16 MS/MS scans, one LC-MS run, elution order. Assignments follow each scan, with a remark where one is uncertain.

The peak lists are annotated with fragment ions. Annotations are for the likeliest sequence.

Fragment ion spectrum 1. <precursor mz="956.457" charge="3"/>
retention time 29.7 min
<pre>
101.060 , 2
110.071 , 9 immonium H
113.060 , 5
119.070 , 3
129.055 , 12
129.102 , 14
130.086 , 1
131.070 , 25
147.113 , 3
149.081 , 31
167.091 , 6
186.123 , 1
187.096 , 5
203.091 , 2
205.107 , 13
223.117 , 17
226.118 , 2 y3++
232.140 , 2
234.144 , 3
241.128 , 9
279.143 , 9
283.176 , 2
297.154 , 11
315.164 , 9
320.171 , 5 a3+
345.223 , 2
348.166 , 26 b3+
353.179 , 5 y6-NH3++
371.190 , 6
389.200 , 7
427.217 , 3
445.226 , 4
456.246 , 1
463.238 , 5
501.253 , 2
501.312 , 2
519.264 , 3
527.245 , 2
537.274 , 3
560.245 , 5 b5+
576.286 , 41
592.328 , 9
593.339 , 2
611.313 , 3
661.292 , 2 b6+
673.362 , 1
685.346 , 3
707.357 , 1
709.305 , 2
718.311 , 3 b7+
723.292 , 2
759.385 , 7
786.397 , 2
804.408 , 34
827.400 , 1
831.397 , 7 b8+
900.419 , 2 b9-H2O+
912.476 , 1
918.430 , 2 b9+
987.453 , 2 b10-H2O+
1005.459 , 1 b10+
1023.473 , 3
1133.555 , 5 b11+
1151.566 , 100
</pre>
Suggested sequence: [Gln->pyro-Glu]-QVHPDTGISSKAM[Oxidation]SIM[Oxidation]NSFVTGIFER
Reliability: 0.90
Next best: none

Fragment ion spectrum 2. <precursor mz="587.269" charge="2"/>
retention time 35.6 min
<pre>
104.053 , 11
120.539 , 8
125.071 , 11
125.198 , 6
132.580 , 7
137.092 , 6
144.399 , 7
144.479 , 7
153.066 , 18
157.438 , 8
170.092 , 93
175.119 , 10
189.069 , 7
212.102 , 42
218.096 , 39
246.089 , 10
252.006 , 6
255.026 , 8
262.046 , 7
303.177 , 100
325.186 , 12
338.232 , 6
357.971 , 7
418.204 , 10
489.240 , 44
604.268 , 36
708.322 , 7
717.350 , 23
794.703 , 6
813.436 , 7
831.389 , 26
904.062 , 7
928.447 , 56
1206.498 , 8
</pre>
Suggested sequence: unassigned

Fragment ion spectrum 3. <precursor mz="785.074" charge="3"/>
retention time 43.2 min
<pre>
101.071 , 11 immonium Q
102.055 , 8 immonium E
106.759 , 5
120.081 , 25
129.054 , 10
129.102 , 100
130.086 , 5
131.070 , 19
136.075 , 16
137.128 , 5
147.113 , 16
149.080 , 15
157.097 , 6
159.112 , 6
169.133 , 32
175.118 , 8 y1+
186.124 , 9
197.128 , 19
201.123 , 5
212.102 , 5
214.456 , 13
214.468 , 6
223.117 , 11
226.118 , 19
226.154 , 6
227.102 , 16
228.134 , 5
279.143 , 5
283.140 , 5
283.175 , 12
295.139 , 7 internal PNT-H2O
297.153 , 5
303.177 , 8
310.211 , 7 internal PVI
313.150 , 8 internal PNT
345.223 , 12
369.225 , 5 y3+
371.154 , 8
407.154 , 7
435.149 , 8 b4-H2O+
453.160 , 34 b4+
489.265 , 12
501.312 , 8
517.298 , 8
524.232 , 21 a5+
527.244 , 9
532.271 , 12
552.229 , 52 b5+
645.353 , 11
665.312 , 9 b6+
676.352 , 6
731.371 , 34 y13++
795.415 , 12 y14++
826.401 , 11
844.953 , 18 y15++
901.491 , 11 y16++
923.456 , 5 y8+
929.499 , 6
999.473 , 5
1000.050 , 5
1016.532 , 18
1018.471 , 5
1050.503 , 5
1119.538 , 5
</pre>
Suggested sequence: [Gln->pyro-Glu]-QDEPVIVKPMPGRPNTQNPPR
Reliability: 0.90
Next best: none

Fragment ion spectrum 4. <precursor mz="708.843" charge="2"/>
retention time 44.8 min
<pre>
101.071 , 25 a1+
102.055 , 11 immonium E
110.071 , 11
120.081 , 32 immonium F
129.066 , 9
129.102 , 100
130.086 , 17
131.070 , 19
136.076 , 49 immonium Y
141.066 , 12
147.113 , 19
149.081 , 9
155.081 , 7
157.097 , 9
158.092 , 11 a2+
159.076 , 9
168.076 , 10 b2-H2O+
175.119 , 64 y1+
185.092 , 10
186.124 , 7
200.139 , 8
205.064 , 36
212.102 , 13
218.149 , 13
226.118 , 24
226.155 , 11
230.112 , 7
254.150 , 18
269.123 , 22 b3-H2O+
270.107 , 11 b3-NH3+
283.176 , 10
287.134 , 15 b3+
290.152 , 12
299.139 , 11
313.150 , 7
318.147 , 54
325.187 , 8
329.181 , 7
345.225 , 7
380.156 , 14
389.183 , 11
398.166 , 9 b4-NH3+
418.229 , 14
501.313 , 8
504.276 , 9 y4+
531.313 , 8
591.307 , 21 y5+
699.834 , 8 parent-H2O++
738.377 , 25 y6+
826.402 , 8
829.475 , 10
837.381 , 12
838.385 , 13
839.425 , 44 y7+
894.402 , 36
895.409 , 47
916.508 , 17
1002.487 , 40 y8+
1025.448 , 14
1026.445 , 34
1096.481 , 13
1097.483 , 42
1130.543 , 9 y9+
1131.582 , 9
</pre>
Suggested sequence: QGTQYTFSSIER
Reliability: 0.99
Next best: none

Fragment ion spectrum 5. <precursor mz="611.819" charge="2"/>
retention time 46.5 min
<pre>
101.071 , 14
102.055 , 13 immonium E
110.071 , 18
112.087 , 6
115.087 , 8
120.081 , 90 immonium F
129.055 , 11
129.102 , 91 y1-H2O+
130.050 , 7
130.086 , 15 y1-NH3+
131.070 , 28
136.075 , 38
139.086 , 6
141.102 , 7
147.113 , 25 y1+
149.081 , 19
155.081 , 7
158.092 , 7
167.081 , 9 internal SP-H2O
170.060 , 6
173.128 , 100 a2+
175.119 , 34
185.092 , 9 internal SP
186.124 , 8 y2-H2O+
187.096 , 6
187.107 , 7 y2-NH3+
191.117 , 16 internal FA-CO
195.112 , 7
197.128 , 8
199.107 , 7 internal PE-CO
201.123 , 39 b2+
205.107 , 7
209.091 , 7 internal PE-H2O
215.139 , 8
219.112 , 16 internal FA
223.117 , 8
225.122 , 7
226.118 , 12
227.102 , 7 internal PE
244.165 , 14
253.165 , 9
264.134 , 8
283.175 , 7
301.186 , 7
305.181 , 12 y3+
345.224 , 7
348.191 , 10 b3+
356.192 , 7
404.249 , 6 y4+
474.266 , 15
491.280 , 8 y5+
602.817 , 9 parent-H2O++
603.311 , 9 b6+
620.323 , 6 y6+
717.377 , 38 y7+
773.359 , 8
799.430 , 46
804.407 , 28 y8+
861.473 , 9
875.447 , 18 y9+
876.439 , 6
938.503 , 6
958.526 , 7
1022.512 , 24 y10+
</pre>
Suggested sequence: SIFASPESVTGK
Reliability: 0.99
Next best: none

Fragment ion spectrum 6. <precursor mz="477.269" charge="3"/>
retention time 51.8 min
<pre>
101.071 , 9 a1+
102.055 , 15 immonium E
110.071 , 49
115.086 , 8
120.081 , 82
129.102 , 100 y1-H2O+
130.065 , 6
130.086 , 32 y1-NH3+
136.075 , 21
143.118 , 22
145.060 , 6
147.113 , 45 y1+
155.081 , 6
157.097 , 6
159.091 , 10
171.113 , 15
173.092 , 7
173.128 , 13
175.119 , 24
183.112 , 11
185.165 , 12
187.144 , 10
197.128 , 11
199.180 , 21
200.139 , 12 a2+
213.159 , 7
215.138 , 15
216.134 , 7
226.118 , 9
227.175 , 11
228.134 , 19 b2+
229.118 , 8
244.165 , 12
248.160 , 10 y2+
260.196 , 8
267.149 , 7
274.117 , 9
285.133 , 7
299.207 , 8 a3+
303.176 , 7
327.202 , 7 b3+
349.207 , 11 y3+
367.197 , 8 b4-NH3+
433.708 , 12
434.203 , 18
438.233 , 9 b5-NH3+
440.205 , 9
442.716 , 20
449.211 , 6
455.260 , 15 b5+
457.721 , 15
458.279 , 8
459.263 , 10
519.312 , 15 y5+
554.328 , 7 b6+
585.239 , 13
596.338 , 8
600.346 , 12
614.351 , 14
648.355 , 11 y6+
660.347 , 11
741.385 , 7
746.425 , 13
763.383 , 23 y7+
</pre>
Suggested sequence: QVVGAVIDEGLTTK
Reliability: 0.99
Next best: none

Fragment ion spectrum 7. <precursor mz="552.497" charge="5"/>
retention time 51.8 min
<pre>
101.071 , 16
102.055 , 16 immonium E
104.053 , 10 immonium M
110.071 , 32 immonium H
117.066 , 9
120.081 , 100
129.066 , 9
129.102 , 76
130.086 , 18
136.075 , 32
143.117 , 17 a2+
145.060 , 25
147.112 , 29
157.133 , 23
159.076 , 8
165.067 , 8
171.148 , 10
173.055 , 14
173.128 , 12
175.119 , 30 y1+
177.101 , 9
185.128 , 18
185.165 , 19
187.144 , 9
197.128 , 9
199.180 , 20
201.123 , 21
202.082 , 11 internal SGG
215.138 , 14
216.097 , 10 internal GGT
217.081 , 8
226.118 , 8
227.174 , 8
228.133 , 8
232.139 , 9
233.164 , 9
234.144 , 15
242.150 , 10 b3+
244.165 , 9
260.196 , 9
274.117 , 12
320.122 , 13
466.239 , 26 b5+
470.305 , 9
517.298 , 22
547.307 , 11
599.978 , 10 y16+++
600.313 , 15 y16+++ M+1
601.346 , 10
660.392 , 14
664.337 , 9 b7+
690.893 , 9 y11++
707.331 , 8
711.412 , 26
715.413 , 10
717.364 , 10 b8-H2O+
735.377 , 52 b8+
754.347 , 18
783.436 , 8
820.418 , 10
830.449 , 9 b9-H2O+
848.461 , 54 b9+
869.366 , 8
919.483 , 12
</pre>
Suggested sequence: AVAHSPTALISGGTDTHLVIRPLM[Oxidation]ER
Reliability: 0.90
Next best: none

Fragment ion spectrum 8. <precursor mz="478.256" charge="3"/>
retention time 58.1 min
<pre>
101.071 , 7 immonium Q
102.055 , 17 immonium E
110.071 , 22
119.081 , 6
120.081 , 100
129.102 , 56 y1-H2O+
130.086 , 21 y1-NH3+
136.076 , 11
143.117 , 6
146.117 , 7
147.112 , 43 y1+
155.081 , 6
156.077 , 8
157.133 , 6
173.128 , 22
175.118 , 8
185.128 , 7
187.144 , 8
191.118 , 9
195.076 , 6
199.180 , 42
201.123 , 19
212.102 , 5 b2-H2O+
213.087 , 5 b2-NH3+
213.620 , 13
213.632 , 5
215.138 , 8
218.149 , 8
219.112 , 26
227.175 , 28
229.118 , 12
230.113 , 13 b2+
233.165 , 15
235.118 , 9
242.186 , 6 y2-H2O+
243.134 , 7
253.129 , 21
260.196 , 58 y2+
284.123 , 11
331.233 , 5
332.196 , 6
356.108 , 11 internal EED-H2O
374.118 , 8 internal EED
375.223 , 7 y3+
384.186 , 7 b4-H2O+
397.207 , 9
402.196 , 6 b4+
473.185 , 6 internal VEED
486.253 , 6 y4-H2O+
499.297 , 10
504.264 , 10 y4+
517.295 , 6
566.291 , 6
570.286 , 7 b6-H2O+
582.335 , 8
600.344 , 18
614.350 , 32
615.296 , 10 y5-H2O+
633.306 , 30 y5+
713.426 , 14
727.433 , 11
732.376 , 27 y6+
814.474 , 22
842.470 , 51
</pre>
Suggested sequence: TQTAVSIVEEDLK
Reliability: 0.99
Next best: none

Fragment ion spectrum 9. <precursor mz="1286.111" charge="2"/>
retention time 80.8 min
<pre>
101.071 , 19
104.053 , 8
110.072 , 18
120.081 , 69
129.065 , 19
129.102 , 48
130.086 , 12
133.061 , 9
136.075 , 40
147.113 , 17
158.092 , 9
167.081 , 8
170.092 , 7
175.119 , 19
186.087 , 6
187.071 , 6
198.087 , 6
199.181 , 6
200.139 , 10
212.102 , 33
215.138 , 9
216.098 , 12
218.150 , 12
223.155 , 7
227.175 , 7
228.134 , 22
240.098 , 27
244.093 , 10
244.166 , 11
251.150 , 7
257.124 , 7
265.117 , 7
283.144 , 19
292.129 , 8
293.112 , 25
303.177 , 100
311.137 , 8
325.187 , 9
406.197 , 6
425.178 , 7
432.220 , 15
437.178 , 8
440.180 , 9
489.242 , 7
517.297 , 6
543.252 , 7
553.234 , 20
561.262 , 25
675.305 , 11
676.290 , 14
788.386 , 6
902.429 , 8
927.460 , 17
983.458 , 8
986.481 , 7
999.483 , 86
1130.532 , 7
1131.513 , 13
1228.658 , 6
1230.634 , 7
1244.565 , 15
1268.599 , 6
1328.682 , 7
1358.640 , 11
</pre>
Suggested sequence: no peptide assigned

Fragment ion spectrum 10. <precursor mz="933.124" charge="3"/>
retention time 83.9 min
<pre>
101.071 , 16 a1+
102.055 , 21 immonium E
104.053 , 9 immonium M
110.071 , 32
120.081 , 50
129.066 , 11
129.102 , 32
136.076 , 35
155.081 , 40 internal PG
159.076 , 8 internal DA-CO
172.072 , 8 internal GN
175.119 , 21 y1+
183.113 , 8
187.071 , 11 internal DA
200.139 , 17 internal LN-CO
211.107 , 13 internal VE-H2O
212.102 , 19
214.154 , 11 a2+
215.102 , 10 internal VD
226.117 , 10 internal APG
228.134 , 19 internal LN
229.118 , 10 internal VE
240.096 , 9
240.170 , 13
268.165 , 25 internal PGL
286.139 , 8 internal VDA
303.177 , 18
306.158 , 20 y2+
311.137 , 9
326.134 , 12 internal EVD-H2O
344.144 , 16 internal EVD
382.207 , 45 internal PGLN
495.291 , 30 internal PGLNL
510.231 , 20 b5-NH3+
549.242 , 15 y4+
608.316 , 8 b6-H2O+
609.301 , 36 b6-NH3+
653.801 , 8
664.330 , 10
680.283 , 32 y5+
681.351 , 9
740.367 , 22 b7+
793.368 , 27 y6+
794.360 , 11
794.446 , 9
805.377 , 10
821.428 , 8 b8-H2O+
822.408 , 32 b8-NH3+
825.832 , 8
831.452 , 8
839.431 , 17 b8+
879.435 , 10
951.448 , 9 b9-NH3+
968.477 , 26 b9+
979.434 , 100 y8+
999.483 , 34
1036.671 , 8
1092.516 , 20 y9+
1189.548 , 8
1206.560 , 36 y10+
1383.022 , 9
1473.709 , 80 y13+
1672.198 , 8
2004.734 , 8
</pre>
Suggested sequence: QLGNNVNVEVDAAPGLNLGEIMNEMR
Reliability: 0.90
Next best: none

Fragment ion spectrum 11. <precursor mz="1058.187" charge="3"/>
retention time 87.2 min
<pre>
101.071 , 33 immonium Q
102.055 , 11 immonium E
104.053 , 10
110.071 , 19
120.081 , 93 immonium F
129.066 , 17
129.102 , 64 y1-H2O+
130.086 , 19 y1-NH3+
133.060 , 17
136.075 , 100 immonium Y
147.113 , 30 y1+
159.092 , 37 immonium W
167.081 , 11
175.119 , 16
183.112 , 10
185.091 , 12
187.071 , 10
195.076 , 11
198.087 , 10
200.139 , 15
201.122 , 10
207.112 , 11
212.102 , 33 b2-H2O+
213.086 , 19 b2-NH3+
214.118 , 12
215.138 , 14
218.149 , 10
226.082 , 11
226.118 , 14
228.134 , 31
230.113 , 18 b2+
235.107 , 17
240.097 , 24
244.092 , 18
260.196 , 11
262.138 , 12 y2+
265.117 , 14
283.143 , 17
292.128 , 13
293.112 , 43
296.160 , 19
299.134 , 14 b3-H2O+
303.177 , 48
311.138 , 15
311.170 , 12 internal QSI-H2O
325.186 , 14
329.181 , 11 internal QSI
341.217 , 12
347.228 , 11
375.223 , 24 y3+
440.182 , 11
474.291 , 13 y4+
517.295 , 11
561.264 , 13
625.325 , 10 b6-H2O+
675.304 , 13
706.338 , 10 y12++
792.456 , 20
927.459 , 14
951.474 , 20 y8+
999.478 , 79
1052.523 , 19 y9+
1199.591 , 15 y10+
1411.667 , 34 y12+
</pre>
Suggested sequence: TQSINVLSGVWVAYENPDFTGEQYVLDK
Reliability: 0.90
Next best: none

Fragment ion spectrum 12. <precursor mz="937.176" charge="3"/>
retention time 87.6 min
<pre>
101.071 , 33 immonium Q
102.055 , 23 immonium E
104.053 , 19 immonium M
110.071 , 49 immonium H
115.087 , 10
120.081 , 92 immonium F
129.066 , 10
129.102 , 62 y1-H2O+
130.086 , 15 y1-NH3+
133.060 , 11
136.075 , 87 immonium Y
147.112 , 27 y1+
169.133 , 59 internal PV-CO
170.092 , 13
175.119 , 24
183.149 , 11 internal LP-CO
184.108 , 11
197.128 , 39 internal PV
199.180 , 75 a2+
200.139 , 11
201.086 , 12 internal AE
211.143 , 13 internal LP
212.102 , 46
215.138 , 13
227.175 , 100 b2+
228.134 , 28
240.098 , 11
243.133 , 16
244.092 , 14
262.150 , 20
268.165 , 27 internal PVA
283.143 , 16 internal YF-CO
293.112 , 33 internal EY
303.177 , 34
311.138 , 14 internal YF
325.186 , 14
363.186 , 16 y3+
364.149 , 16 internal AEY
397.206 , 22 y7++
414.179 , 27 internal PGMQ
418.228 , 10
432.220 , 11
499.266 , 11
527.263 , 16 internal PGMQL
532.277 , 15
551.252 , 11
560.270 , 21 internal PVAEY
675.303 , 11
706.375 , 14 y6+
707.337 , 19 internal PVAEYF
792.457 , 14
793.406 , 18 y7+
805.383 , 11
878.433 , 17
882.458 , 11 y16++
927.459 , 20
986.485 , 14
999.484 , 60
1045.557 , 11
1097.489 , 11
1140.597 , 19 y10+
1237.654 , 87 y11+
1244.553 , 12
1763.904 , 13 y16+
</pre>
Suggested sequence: LLLPVAEYFPGMQLPPHLSPFVSEK
Reliability: 0.90
Next best: none

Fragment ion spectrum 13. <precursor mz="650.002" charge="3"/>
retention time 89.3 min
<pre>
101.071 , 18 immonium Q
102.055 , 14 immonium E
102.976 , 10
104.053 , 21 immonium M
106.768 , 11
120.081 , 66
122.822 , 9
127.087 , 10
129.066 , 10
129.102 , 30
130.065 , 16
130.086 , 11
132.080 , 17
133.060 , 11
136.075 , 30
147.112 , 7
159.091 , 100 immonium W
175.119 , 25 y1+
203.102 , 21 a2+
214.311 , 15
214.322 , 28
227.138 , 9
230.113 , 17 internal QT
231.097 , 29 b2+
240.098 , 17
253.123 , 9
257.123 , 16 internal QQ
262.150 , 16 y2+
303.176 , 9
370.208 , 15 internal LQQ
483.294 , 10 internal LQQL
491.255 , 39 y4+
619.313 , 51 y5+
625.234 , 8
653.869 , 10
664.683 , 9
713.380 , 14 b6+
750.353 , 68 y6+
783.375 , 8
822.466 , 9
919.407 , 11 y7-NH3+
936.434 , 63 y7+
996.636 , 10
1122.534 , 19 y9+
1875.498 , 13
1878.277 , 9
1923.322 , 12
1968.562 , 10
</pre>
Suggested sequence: TELQQLLSVWMQTQSR
Reliability: 0.99
Next best: none

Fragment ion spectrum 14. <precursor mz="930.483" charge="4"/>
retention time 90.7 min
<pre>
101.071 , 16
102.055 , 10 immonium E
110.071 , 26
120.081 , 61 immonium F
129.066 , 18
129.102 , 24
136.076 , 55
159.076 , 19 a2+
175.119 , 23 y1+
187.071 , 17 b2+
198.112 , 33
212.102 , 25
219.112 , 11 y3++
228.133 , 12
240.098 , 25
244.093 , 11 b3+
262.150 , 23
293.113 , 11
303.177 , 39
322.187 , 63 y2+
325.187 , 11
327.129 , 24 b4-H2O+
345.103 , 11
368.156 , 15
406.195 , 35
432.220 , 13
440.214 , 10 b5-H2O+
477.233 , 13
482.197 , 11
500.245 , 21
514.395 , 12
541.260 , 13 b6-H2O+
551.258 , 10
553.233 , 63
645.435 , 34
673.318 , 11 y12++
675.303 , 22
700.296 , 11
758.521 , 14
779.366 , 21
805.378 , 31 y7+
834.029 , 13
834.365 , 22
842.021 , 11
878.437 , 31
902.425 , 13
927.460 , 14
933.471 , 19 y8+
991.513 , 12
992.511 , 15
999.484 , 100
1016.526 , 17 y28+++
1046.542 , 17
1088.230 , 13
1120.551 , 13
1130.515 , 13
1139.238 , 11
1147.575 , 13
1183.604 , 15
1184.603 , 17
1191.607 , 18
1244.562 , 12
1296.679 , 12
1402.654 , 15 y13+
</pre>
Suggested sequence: DAGTLTLGFLFRPEGLTSVIDLGPEADKPEAADFR
Reliability: 0.90
Next best: none

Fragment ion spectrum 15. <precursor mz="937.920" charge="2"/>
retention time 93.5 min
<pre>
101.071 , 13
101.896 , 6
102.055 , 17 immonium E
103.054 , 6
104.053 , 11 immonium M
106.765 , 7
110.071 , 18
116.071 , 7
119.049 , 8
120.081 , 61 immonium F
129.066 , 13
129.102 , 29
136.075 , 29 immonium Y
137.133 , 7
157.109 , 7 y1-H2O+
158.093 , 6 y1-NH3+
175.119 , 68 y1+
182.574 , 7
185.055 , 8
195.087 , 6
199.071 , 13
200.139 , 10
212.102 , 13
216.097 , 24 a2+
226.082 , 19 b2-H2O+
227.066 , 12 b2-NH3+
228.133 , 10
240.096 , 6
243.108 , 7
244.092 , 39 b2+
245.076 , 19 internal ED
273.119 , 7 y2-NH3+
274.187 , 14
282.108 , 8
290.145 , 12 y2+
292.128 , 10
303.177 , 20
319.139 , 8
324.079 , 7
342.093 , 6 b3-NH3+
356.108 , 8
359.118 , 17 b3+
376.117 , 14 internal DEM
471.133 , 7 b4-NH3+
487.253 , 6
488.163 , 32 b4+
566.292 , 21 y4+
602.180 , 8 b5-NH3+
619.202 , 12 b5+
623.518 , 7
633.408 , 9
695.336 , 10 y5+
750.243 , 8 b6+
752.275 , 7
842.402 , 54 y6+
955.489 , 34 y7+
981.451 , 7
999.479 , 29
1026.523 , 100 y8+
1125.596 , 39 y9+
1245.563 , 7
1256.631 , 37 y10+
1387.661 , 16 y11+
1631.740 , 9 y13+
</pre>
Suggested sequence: NEDEMMVAIFEYIDR
Reliability: 0.99
Next best: none

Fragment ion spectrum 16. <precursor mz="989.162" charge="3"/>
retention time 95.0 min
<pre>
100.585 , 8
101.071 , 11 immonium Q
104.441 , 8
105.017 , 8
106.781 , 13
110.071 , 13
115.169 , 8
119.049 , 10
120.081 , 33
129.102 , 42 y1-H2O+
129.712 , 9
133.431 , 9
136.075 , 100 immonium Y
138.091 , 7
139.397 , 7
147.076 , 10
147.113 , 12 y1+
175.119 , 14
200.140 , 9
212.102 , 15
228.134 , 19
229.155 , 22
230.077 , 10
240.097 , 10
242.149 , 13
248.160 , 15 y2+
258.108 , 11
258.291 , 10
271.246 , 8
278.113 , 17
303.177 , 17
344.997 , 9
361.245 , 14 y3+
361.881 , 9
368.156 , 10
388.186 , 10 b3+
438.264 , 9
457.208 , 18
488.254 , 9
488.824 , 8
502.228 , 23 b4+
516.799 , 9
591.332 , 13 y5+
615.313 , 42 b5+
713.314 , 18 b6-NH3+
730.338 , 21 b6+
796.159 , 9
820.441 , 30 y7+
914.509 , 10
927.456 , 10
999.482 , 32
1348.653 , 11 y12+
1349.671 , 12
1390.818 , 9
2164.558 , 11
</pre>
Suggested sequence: [Gln->pyro-Glu]-QLYNLDIIQQEYINDEGLTQTELTK
Reliability: 0.90
Next best: none

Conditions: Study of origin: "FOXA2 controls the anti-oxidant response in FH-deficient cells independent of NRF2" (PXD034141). Taxonomy: Mus musculus. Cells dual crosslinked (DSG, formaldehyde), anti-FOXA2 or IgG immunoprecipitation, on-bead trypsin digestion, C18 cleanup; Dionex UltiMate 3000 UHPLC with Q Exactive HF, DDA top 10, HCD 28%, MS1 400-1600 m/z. Recorded for this sample: strain: Fh1-/- clone 1 cell line; material: cells; genotype: Fh1 knockout; time: 48 hours culture; extract: RIME immunoprecipitation, on-bead tryptic digest. The proteins were cleaved with trypsin. Which instrument and fragmentation? Q Exactive HF and HCD.